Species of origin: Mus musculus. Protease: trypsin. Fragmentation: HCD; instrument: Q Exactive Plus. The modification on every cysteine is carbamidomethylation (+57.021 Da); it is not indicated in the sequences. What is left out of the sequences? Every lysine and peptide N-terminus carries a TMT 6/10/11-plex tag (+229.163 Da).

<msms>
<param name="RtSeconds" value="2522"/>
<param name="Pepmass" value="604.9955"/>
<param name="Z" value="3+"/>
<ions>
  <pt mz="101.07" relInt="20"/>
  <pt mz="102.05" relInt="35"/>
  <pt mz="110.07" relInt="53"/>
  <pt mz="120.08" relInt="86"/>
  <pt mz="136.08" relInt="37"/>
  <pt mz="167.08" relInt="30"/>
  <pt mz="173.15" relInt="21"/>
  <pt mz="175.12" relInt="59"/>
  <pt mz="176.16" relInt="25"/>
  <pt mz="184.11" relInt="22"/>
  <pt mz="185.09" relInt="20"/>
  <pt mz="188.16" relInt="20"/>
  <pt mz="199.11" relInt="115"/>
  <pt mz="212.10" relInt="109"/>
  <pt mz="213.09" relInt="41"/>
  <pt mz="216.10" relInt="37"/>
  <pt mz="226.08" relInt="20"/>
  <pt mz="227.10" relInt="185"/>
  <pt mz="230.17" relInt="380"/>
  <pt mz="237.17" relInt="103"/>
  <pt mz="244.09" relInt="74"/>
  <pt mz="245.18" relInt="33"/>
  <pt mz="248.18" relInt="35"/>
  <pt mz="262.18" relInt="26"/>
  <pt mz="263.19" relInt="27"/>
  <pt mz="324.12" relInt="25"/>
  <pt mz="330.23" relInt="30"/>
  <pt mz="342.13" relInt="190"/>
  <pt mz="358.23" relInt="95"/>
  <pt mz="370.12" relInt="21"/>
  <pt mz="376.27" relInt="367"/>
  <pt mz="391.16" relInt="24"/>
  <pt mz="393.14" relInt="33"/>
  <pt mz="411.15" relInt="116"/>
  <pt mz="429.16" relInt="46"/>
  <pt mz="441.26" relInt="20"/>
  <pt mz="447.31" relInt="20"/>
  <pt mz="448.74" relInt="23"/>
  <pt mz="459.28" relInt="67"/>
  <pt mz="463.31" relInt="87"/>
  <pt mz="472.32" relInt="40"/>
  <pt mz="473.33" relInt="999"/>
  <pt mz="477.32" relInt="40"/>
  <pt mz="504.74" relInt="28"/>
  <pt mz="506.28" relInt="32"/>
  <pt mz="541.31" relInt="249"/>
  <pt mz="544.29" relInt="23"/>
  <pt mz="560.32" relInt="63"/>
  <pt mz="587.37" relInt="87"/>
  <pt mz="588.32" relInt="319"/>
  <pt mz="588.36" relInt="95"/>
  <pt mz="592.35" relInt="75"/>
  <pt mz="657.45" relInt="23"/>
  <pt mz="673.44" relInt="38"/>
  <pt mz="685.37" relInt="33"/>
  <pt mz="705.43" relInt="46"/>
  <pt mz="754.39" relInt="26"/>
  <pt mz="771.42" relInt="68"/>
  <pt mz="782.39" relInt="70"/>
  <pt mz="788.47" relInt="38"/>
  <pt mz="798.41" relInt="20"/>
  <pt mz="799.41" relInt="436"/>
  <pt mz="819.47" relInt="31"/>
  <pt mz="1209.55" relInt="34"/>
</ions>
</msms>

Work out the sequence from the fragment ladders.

The precursor has m/z 604.9955 and charge 3+, which gives a neutral mass of 1811.965 Da.

Beginning at water plus a proton (19.018), read the y ions from the C-terminus:
y1 376.27: +357.25 = K(+229.16)
y2 473.33: +97.06 = P
y4 673.44: +200.11 = a gap that fits L/I + S, or T + V (order open)
y5 788.47: +115.03 = D
Last y ion to MH+: 1024.50 = residues left unassigned

b ladder from the N-terminus, baseline proton = 1.007:
b1 358.23: +357.22 = Q with the terminal +229.16
b2 459.28: +101.05 = T
b3 588.32: +129.04 = E
b4 685.37: +97.05 = P
b5 799.41: +114.04 = N

b 799.41 plus y 788.47 differs from the neutral mass plus two protons by 226.10 = a gap that fits E + P (order open)

From these steps alone: QTEPN[gap 226.10]D[gap 200.11]PK.

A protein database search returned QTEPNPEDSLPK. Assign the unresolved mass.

- PE: calculated 226.095, observed 226.10
- SL: calculated 200.116, observed 200.11
Total: 1811.967 Da calculated, 1811.965 Da from the precursor.

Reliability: 99%
Fragment annotation:
101.07: imm Q
102.05: imm E
184.11: internal-PN-CO
199.11: internal-EP-CO
212.10: internal-PN
227.10: internal-EP
230.17: intact tag
237.17: y2++
324.12: internal-PED-H2O
330.23: a1
342.13: internal-PED
358.23: b1
376.27: y1
429.16: internal-PEDS
441.26: b2-H2O
459.28: b2
473.33: y2
560.32: a3
588.32: b3
673.44: y4
685.37: b4
771.42: a5
782.39: b5-NH3
788.47: y5
799.41: b5
1209.55: b9-H2O